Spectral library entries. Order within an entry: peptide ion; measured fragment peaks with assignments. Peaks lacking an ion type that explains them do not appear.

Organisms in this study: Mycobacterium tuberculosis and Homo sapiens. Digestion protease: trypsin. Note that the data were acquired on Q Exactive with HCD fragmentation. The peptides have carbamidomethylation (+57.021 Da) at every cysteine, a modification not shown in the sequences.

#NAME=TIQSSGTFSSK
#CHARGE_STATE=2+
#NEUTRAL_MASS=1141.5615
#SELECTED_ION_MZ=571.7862
           m/z    intensidade     atribuição
      101.0711             24         imm(Q)
      120.0809             24         imm(F)
      129.1018             14         y1-H2O
      130.0864              4         y1-NH3
      147.1121              5             y1
      187.1439            100             a2
      215.1382             14             b2
      216.0980              4        int. QS
      234.1448              5             y2
      321.1771              6             y3
      455.7133             12       y9-H2O++
      626.3085              6             y6
      713.3439             13             y7
      800.3770             13             y8
      910.4135              4         y9-H2O
      911.4030             15         y9-NH3
      928.4280             14             y9
Estimated confidence: high, 99%

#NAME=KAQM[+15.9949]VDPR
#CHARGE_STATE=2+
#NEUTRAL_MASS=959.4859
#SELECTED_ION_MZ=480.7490
           m/z    intensidade     atribuição
      112.0868              3     imm(R-NH3)
      158.0914              4         y1-NH3
      175.1186             32             y1
      182.1288              1         b2-H2O
      200.1019              1        int. AQ
      200.1389              1             b2
      254.1593              5         y2-H2O
      255.1440              8         y2-NH3
      272.1709            100             y2
      310.1856              3         b3-H2O
      328.1960              3             b3
      347.1364              1 int. AQM[+15.9949]
      362.1363              2 int. M[+15.9949]VD
      408.1862              1       y7-NH3++
      411.2340              4       b4-CH4SO
      625.3286             11       b6-CH4SO
      689.3266              9             b6
      768.3964              1       y7-CH4SO
Estimated confidence: high, 98%